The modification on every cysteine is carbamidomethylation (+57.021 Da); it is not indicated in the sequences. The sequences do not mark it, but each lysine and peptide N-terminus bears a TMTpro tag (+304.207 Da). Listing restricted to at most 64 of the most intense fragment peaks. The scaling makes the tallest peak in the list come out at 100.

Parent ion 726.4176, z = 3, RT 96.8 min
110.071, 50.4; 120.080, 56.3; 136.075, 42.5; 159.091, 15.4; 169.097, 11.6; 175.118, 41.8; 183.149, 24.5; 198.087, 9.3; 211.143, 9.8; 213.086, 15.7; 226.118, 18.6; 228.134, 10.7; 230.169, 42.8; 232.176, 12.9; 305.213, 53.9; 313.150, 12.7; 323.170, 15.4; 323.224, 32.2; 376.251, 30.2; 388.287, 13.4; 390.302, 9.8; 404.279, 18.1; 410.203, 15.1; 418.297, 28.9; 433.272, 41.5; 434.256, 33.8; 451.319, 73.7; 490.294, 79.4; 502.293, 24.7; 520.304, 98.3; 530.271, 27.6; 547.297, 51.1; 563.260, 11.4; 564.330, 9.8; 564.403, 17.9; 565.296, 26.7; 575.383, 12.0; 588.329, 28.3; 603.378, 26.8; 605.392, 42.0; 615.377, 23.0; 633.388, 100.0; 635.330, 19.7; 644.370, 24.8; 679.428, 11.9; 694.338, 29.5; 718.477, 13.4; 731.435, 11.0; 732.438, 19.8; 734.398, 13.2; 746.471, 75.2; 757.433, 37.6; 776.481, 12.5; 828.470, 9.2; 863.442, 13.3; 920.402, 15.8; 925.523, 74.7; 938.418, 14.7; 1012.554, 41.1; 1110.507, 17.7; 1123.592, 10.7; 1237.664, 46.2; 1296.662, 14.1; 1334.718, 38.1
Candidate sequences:
1. QSILPPPQSPAPIPFQR, firm
Formula: C95[13C]7H162N24[15N]2O26
Precursor error: -0.9 ppm
Matched intensity: 54%
Protein match: Epidermal growth factor receptor kinase substrate 8-like protein 2 (Eps8l2, Q99K30)
Residues: 196-212
Taxon: Mus musculus
Order taken from the database: P7-Q8, P12-I13, P14-Q16
Fragment assignments: 175.118 -> y1, 547.297 -> y4, 757.433 -> y6, 828.470 -> y7, 925.523 -> y8, 1012.554 -> y9, 1237.664 -> y11, 1334.718 -> y12, 433.272 -> b1, 520.304 -> b2, 633.388 -> b3, 746.471 -> b4, 530.271 -> y4-NH3, 1123.592 -> y10-NH3, 502.293 -> b2-H2O, 615.377 -> b3-H2O, 605.392 -> a3, 718.477 -> a4, 169.097 -> int(PA), 183.149 -> int(LP-CO), 211.143 -> int(LP), 226.118 -> int(PQ), 313.150 -> int(PQS), 323.170 -> int(PPQ), 410.203 -> int(PPQS), 120.080 -> immonium F, 305.213 -> tag ion
Looks chimeric with: SENVENTVIIPDIK [z=3] - 451.319 -> y1, 564.403 -> y2, 635.330 -> b3, 679.428 -> y3, 734.398 -> b4, 776.481 -> y4, 863.442 -> b5

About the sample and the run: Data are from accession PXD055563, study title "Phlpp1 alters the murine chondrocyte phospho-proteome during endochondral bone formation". The sample originates from Mus musculus. The protein sample was treated with trypsin for digestion. Mass spectrometer used: Orbitrap Fusion Lumos.